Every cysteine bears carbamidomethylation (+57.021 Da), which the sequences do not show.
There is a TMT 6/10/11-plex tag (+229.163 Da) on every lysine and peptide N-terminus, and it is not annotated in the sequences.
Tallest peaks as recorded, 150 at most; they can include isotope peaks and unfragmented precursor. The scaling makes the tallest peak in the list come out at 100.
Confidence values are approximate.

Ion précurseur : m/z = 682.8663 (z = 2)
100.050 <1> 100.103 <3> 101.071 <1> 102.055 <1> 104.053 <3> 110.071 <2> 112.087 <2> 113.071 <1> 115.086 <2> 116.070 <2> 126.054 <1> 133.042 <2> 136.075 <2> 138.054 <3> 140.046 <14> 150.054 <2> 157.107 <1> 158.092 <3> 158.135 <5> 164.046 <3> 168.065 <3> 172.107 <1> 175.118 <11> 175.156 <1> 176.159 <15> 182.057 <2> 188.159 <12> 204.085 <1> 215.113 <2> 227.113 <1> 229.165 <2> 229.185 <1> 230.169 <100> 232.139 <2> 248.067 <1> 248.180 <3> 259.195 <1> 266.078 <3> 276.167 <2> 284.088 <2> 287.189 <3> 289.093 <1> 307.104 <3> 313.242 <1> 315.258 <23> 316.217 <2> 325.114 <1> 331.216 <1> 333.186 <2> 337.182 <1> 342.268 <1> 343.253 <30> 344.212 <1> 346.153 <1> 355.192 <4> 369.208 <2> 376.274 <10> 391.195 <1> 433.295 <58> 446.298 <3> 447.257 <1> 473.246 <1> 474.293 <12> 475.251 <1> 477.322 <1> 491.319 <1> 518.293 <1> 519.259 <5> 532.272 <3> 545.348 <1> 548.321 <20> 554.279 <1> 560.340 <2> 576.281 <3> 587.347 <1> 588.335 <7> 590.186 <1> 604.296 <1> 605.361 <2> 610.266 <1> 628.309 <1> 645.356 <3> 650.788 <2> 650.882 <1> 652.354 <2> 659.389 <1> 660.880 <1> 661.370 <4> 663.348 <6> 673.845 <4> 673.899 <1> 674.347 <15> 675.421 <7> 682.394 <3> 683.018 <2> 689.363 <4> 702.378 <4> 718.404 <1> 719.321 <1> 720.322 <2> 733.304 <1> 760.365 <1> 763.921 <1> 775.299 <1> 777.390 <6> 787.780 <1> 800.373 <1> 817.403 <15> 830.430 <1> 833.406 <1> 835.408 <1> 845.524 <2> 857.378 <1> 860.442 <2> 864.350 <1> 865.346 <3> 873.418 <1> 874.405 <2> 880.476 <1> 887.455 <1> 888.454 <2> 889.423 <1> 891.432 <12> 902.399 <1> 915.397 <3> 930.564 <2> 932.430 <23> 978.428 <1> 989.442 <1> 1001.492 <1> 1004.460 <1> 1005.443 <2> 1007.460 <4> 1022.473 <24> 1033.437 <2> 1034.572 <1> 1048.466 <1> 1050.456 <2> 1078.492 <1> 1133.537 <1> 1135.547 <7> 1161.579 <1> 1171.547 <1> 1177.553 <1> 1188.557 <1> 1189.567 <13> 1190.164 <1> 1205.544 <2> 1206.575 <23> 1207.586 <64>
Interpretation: IMNNDDGK
Estimated confidence: 99%
Explained intensity: 52% | Bonds covered: 7 of 7 | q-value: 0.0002 | Source protein: DNA-directed RNA polymerase subunit (NEMVEDRAFT_v1g229643, A7S8F9) | Protein positions: 1257-1264 | Protein's organism: Nematostella vectensis | Stretches of unproven order: none
Annotated peaks:
230.169 → tag ion
433.295 → y2
343.253 → b1
1022.473 → y7
932.430 → b6
315.258 → a1
548.321 → y3
817.403 → b5
674.347 → parent-NH3(2+)
474.293 → b2
891.432 → y6
376.274 → y1
588.335 → b3
777.390 → y5
663.348 → y4
702.378 → b4
104.053 → imm M
915.397 → b6-NH3
446.298 → a2
874.405 → y6-NH3
1005.443 → y7-NH3
560.340 → a3
989.442 → b7
760.365 → y5-NH3
1004.460 → y7-H2O
800.373 → b5-NH3
873.418 → y6-H2O

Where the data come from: The sample originates from Nematostella vectensis. Sample details: material: decellularized mesoglea (extracellular matrix). The enzyme used for digestion was trypsin. The instrument was Q Exactive.